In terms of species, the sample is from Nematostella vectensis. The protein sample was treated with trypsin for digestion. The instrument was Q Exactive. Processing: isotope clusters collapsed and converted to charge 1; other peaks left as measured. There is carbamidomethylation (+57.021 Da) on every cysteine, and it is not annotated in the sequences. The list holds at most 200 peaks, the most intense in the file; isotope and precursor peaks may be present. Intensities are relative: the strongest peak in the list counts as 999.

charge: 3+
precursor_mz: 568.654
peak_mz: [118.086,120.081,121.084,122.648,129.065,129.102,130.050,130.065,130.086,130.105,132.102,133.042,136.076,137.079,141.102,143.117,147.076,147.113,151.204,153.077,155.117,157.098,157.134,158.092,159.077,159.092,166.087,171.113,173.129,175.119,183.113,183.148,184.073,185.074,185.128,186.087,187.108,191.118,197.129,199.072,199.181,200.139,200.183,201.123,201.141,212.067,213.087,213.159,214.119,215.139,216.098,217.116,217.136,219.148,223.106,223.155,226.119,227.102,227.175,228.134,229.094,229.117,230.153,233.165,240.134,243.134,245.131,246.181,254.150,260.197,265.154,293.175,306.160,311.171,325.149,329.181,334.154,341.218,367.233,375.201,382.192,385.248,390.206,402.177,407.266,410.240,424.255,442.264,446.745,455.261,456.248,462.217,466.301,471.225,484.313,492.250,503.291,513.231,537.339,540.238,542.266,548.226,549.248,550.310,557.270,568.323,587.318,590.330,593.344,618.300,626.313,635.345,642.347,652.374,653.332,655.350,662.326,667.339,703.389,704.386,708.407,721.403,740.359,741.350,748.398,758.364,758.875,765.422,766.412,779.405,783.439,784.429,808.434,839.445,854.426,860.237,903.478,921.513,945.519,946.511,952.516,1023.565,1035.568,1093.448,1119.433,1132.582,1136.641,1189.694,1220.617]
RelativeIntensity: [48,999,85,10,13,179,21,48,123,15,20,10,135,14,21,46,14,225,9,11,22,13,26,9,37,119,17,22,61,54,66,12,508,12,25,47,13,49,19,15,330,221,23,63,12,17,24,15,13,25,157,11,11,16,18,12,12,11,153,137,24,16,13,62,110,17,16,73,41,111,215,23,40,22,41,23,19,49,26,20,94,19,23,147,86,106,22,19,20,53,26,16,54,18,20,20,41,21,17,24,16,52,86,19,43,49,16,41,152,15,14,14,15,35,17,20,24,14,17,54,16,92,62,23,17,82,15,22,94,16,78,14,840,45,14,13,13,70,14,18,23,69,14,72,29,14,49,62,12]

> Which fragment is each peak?
F immonium (120.081); y6 (808.434); a2 (199.181); y1 (147.113); internal NI-CO (200.139); y1-H2O (129.102); internal SQ (216.098); b2 (227.175); y4 (593.344); internal SQW (402.177); internal NI (228.134); y1-NH3 (130.086); W immonium (159.092); y2 (260.197); b8-NH3 (766.412); y5 (721.403); y3 (407.266); internal SQWF (549.248); F immonium 13C (121.084); b8 (783.439); y7 (921.513); internal TV-H2O (183.113); internal TV (201.123); internal TV-CO (173.129); b5-H2O (466.301); internal AN (186.087); internal LG-CO (143.117); internal WF-CO (306.160); internal GT (159.077); b4-H2O (367.233); internal NN (229.094); internal ISQ (329.181); a2 13C (200.183); internal ISQ-H2O (311.171); b8-H2O (765.422); internal LG (171.113); b5 (484.313); b4 (385.248); internal WF (334.154); b6-H2O (537.339); internal QWF (462.217); y9-NH3 (1132.582); y8 (1035.568); internal NI-CO 13C (201.141); internal AN-CO (158.092)

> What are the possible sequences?
LLGTVANNISQWFIK - high

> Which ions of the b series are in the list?
b2, b4, b5 and b8.

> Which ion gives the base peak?
At m/z 120.081: F immonium, corresponding to the immonium ion of phenylalanine.

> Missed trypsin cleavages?
None were missed.